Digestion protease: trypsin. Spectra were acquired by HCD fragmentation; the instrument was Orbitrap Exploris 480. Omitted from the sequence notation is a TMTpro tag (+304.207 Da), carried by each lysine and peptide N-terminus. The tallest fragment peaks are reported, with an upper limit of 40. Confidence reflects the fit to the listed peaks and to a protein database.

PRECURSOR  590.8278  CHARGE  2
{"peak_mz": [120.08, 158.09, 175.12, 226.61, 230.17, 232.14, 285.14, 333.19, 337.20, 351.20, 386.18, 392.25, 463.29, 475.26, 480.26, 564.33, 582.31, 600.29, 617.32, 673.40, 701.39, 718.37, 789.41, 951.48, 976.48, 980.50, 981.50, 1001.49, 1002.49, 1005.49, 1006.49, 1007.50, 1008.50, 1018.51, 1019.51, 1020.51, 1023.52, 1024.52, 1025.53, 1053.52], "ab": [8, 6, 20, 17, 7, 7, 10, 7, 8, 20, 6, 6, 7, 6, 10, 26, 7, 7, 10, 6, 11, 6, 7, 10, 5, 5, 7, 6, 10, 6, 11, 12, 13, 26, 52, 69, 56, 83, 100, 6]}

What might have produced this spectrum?
SATHFTGR
Confidence: confident

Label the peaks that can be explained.
m/z 564.33: b3+
m/z 351.20: b4++
m/z 175.12: y1+
m/z 701.39: b4+
m/z 480.26: y4+
m/z 617.32: y5+
m/z 120.08: F immonium
m/z 463.29: b2+
m/z 333.19: y3+
m/z 582.31: p-NH3++
m/z 789.41: y7+
m/z 232.14: y2+
m/z 600.29: y5-NH3+
m/z 475.26: b6++
m/z 392.25: b1+
m/z 158.09: y1-NH3+
m/z 386.18: internal THF
m/z 673.40: a4+
m/z 718.37: y6+

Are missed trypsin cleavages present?
No missed sites.

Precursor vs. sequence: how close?
That is an error of +7.6 ppm, since the calculated m/z is 590.8233.

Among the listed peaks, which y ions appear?
y1, y2, y3, y4, y5, y6 and y7.

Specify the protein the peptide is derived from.
NAD(P)H-hydrate epimerase (Naxe, Q8K4Z3), residues 241 to 248.